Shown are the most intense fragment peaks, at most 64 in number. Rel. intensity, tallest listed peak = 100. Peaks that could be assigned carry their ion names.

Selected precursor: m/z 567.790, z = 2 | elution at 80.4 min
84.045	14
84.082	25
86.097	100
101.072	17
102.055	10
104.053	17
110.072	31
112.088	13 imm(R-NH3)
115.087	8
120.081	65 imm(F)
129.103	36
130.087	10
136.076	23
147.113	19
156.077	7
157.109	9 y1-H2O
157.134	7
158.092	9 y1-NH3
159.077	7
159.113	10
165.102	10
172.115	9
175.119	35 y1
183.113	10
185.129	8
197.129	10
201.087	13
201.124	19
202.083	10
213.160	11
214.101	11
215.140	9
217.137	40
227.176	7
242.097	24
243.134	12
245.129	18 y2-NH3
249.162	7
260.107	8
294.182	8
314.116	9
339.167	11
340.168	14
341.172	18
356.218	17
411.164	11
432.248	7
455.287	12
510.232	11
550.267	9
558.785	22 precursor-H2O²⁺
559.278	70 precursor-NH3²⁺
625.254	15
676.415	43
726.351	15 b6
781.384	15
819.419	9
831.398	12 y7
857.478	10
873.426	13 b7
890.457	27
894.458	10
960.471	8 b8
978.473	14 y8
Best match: RFTSSFFSR
Estimated probability: 0.99
Runners-up: none close
Modified residues: none
Theoretical neutral mass: 1133.5618 Da
Intensity explained: 27%
Cleavages seen: 5 of 8
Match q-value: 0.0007
Residues the ladder does not order: T3-F6

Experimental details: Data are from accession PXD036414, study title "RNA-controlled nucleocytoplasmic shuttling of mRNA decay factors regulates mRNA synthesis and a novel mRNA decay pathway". The biological source of the sample is Saccharomyces cerevisiae. Experimental condition: treatment: anti-FLAG pull-down (bait Xrn1-FLAG); extract: SDS-PAGE in-gel tryptic digest. The protease here was trypsin. Fragmentation: HCD; instrument: Q Exactive.